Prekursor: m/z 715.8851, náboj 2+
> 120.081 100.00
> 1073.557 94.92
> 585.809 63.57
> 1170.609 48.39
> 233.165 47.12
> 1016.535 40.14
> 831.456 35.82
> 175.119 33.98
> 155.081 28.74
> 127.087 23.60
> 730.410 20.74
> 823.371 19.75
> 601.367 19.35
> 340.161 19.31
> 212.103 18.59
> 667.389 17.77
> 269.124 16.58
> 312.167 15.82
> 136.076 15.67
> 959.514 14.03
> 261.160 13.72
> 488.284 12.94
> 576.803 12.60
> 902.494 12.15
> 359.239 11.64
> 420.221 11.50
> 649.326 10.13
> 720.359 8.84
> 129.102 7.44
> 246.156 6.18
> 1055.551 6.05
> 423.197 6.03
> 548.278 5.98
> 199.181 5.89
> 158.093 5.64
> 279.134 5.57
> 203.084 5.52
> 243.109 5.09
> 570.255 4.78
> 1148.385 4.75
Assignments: 120.08 immonium F | 127.09 internal PG-CO | 155.08 internal PG | 158.09 y1-NH3+ | 175.12 y1+ | 212.10 internal PGG | 233.17 a2+ | 243.11 internal GGGA | 246.16 y2+ | 261.16 b2+ | 269.12 internal PGGG | 340.16 internal PGGGA | 359.24 y3+ | 488.28 y4+ | 576.80 y12-H2O++ | 585.81 y12++ | 601.37 y5+ | 730.41 y6+ | 831.46 y7+ | 902.49 y8+ | 959.51 y9+ | 1016.54 y10+ | 1055.55 y11-H2O+ | 1073.56 y11+ | 1170.61 y12+
Peptide call: FLPGGGATEIELAR
Confidence in the match: 0.99
Calculated mass: 1429.7565 Da | Error: -0.6 ppm | Share of listed intensity explained: 83% | Backbone bonds with an ion: 12 of 13 | Precursor neutral mass: 1429.756 Da

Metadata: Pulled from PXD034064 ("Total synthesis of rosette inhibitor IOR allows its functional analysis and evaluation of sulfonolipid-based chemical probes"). Proteins were proteolysed with trypsin.